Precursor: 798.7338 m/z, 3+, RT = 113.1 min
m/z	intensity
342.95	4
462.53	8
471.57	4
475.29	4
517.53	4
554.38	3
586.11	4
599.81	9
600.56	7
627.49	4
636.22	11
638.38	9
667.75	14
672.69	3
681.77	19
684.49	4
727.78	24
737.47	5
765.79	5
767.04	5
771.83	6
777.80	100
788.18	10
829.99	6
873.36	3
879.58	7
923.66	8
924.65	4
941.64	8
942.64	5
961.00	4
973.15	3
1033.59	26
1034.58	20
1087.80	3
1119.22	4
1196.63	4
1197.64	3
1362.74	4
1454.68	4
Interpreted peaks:
- 1033.59: y9
- 727.78: y12²⁺
- 1034.58: y9 13C
- 681.77: b10²⁺
- 599.81: b9²⁺
- 638.38: y5
- 941.64: b7
- 923.66: b7-H2O
- 737.47: y6
- 942.64: b7 13C
- 924.65: b7-H2O 13C
- 517.53: y9²⁺
- 475.29: y4
- 471.57: b7²⁺
- 627.49: b3
- 684.49: b4
- 342.95: b4²⁺
- 1196.63: y10
Possible sequences:
1) (+229.16)-IFHGIGSPC(+57.02)YPAQVYGQDR [confident, 99%]
Calculated monoisotopic mass: 2393.1789 Da | Explained intensity: 43% | Bond coverage: 8 of 18 | Species: Homo sapiens | Stretches of unproven order: I1-H3, I5-S7, P8-C9, P11-Q13, G16-R19

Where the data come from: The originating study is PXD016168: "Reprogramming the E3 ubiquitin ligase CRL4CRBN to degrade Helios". Sample organism: Homo sapiens. The peptides result from digestion with trypsin. Data were collected with CID fragmentation on Orbitrap Fusion Lumos. Expect fragment mass errors of up to 0.5 m/z.